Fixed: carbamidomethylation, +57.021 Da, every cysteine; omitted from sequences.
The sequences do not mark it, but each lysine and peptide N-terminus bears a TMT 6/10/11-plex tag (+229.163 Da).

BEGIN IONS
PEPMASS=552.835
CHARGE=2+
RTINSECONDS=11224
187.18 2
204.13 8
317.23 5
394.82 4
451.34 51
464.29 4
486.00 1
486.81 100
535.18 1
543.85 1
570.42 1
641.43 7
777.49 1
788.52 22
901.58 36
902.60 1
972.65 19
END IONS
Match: LNLAFIAN
Certainty: 99%
Also possible: none
Mods: only the fixed ones | Matched intensity: 39% | Backbone bonds with an ion: 5 of 7 | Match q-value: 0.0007 | Source protein: Plastin-2 (LCP1, P13796) | Protein's organism: Homo sapiens | Measured neutral mass: 1103.655 Da | Order not fixed by the main ion series: L1-L3
Explained peaks: y2 = 204.13; y3 = 317.23; y4 = 464.29; b3 = 570.42; b4 = 641.43; b5 = 788.52; b6 = 901.58; b6 iso1 = 902.60; b7 = 972.65

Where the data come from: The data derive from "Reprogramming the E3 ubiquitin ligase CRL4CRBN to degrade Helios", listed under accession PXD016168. This one is from Homo sapiens. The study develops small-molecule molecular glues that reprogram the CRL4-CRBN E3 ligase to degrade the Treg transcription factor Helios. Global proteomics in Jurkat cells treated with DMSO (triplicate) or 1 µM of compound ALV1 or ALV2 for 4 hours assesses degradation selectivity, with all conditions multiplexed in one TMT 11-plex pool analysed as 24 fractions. The sample: run type: fraction series; strain: Jurkat; material: cells; health: T-cell acute lymphoblastic leukemia cell line; time: 4 hours; tmt channels: vehicle (DMSO) x3, ALV1 1 µM, ALV2 1 µM; fraction: 5. Protein cleavage by trypsin. MS instrument: Orbitrap Fusion Lumos | fragmentation: CID. Fragment tolerance: 0.5 m/z.